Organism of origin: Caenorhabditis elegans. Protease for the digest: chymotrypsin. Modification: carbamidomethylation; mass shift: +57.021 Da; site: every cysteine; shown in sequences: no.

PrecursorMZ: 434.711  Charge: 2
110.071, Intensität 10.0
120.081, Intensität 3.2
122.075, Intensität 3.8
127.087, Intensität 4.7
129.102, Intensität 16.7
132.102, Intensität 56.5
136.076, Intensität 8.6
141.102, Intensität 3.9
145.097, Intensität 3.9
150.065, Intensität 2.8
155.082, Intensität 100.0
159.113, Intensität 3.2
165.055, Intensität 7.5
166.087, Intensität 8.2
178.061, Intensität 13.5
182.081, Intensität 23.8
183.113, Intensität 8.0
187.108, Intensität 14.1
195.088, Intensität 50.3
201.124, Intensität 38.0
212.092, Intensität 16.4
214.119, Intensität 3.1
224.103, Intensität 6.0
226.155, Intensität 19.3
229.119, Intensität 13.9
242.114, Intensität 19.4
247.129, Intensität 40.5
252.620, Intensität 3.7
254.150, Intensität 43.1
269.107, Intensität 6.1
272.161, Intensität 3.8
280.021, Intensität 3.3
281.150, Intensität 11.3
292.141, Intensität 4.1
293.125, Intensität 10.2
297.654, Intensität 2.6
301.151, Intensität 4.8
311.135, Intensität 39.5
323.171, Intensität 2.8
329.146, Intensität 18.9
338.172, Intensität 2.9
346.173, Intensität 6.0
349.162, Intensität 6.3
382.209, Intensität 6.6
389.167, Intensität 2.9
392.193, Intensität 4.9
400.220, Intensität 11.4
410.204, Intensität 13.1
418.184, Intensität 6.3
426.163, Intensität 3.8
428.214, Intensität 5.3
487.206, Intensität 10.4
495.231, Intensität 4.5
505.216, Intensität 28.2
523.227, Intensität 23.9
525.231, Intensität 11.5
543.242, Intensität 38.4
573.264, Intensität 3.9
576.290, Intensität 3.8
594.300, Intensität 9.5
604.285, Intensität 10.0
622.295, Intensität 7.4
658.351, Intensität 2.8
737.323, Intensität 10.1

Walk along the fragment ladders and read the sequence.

The neutral mass calculated from the precursor m/z 434.711 and charge 2+ is 867.407 Da.

b series (read from the N-terminus; start 1.007, a proton):
b2 195.088: +194.081 = possibly G + H (order not shown)
b3 292.141: +97.053 = P
b4 349.162: +57.021 = G
b6 523.227: +174.065 = tentatively S + S
b7 622.295: +99.068 = V
b8 737.323: +115.028 = D
(MH+ - H2O) less the final b ion: 113.08 = L/I

Partial sequence: <gap 194.081>PG<gap 174.065>VDL. Mass does not tell L from I, so L stands for either.

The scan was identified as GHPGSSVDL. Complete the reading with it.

194.081 = GH (calculated 194.080)
174.065 = SS (calculated 174.064)
Peptide mass: 867.409 Da (calculated).

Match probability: 0.99
Identified fragments: 110.071 [Imm-H], 132.102 [y_1], 195.088 [b_2], 224.103 [int PGS-18], 229.119 [y_2-18], 242.114 [int PGS], 247.129 [y_2], 292.141 [b_3], 329.146 [int PGSS], 349.162 [b_4], 389.167 [int SSVD], 418.184 [b_5-18], 428.214 [int PGSSV], 495.231 [a_6], 505.216 [b_6-18], 523.227 [b_6], 543.242 [int PGSSVD], 594.300 [a_7], 604.285 [b_7-18], 622.295 [b_7], 737.323 [b_8]